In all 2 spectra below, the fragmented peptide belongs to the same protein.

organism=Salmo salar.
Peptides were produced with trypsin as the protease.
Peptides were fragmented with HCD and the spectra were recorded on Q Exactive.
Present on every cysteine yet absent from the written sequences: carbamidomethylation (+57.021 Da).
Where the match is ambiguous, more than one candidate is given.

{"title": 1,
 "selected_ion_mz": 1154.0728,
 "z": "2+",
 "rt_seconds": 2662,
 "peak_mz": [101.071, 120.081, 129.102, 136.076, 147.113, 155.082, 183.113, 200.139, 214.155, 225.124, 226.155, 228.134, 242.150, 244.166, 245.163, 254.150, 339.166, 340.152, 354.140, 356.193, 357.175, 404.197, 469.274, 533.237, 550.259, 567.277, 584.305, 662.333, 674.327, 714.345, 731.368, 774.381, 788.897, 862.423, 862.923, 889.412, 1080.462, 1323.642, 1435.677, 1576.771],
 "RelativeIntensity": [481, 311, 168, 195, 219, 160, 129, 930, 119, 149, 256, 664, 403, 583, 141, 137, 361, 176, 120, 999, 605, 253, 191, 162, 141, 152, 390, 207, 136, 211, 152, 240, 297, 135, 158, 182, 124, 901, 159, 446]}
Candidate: NIQLDFPGVPSHLDAAVECPK
Confidence in the match: very strong
Peak assignments: 147.113 = y1, 244.166 = y2, 404.197 = y3, 533.237 = y4, 774.381 = y7, 889.412 = y8, 1323.642 = y12, 662.333 = y12^2, 1576.771 = y15, 788.897 = y15^2, 862.423 = y16^2, 228.134 = b2, 356.193 = b3, 469.274 = b4, 584.305 = b5, 731.368 = b6, 129.102 = y1-18, 226.155 = y2-18, 339.166 = b3-17, 567.277 = b5-17, 714.345 = b6-17, 200.139 = a2, 155.082 = internal-PG, 214.155 = internal-IQ-28, 242.150 = internal-IQ, 254.150 = internal-PGV, 357.175 = internal-QLD, 550.259 = internal-PSHLD, 101.071 = imm Q, 120.081 = imm F, 862.923 = y16^2+i

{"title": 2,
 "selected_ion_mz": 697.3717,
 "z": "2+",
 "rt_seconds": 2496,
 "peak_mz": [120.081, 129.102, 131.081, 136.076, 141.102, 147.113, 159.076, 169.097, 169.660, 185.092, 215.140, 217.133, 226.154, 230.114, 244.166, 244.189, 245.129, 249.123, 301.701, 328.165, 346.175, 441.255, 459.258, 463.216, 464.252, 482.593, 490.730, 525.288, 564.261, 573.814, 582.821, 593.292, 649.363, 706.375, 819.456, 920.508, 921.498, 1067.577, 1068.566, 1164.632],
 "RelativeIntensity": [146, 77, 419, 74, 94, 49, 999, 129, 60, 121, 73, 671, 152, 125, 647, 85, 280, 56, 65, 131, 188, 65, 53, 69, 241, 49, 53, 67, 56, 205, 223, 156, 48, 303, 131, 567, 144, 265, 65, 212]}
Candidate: SAAPFTLIEGYPK
Confidence in the match: very strong
Peak assignments: 147.113 = y1, 244.166 = y2, 464.252 = y4, 593.292 = y5, 706.375 = y6, 819.456 = y7, 920.508 = y8, 1067.577 = y9, 1164.632 = y10, 582.821 = y10^2, 159.076 = b2, 230.114 = b3, 129.102 = y1-18, 226.154 = y2-18, 525.288 = y9-18^2, 573.814 = y10-18^2, 131.081 = a2, 141.102 = internal-AP-28, 169.097 = internal-AP, 215.140 = internal-TL, 217.133 = internal-PF-28, 245.129 = internal-PF, 249.123 = internal-FT, 328.165 = internal-PFT-18, 346.175 = internal-PFT, 459.258 = internal-PFTL, 463.216 = internal-IEGY, 120.081 = imm F, 136.076 = imm Y

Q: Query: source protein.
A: Hemopexin (hpxb, A0A1S3MVQ2).

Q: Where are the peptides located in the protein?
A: NIQLDFPGVPSHLDAAVECPK (140-160), SAAPFTLIEGYPK (325-337).

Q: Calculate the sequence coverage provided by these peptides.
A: 8% coverage, from 34 of 440 residues.